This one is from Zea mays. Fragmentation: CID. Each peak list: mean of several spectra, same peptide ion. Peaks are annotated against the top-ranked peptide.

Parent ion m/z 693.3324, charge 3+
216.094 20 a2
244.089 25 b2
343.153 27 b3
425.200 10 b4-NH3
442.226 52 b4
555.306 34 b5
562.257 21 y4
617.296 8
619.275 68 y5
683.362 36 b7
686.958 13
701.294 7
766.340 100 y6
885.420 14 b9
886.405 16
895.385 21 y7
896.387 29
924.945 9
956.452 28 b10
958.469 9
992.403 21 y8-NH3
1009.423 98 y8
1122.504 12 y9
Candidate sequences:
1. NEVVLGASDAINEFGWDNK, 99%
Explained intensity: 87%; Order taken from the database: N1-E2, G6-A7, S8-D9, W16-K19